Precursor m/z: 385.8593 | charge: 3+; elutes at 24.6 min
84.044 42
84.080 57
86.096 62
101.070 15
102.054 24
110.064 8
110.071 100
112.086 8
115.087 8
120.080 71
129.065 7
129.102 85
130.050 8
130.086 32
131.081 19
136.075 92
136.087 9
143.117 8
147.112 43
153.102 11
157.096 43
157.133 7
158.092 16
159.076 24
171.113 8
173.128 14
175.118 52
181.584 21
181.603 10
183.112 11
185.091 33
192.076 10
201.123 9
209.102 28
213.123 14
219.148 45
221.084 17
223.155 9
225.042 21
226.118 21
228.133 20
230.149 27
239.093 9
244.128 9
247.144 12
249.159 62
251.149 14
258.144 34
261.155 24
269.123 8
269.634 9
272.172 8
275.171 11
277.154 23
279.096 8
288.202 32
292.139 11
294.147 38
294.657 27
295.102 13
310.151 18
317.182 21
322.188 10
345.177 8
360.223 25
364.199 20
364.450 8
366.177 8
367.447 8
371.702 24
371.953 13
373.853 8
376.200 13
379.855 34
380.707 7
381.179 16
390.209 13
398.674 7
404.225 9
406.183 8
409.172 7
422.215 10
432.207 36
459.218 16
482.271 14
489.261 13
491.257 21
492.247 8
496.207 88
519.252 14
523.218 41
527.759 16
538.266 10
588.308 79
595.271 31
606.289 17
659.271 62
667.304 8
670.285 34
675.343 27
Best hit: TAHLDEEVNK, 99%
PTMs: none
Molecular formula: C48H78N14O19
Calculated monoisotopic mass: 1154.5568 Da
Error: -0.6 ppm
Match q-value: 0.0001
Measured neutral mass: 1154.556 Da
Stretches of unproven order: L4-D5
Assignments: Imm-E-H2O at 84.044, Imm-K-NH3 at 84.080, Imm-L/I at 86.096, Imm-E at 102.054, Imm-H at 110.071, y1-H2O at 129.102, y1-NH3 at 130.086, y2 2+ at 131.081, y1 at 147.112, y2-NH3 at 244.128, y2 at 261.155, b5 2+ at 269.634, b3-H2O at 292.139, b3 at 310.151, y3 at 360.223, prec-H2O 3+ at 379.855, b7 2+ at 398.674, y4 at 489.261, y8 2+ at 492.247, y9-NH3 2+ at 519.252, y9 2+ at 527.759, b5 at 538.266, b6 at 667.304

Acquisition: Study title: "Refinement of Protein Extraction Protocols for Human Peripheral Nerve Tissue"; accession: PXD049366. Sample origin: Homo sapiens. Experimental condition: material: sural nerve tissue, fresh frozen; extract: RIPA buffer then 8 M urea, Bullet Blender; dose: 10000 µg tissue. The protein sample was treated with trypsin for digestion. Data were collected with HCD fragmentation on Orbitrap Eclipse.